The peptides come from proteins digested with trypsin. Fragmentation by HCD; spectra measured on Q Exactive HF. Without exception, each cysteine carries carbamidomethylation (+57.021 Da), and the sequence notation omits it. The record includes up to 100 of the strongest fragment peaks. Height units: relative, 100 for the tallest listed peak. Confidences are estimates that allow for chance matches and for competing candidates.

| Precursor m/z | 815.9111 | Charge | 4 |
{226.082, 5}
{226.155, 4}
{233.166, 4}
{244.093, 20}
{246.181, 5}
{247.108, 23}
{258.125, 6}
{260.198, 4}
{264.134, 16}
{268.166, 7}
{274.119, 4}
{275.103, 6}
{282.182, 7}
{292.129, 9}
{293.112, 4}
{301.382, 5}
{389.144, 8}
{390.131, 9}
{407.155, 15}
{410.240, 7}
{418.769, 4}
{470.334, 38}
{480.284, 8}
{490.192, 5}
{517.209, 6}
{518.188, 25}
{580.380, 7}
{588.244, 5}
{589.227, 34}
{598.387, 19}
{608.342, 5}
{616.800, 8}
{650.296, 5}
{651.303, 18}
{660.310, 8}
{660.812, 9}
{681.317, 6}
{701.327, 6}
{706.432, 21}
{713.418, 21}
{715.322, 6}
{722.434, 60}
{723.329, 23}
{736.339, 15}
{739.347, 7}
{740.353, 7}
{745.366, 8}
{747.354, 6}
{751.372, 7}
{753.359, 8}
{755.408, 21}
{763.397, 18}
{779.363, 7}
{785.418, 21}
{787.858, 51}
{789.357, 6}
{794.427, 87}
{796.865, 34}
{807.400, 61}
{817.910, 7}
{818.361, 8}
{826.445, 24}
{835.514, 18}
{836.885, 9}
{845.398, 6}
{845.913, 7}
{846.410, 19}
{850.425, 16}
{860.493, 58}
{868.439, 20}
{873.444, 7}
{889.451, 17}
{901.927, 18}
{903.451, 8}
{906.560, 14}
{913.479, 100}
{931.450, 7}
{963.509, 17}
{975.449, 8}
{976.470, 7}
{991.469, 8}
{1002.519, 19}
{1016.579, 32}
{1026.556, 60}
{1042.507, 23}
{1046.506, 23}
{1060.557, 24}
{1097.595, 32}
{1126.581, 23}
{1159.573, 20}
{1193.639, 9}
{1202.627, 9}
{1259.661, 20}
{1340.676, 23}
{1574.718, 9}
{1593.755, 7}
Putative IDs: unassigned
Observed mass: 3259.615 Da